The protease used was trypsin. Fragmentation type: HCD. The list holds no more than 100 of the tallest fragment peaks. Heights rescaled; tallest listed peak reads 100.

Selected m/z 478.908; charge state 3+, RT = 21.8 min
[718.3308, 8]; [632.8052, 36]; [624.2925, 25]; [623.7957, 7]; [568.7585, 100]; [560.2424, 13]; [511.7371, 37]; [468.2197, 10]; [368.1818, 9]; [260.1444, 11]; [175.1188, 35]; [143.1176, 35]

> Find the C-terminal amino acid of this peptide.
The residue is arginine (R).

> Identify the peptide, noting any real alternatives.
AVKNSAESEGMRR
Estimated confidence: 99%

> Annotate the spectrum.
* 175.1188 = y1 +R
* 260.1444 = y4^2+ +GMR
* 368.1818 = y6^2+ +SE
* 468.2197 = y8^2+ +AE
* 511.7371 = y9^2+ +S
* 568.7585 = y10^2+ +N
* 632.8052 = y11^2+ +K
* 718.3308 = y6-17
* 560.2424 = y10-17^2+
* 623.7957 = y11-18^2+
* 624.2925 = y11-17^2+
* 143.1176 = a2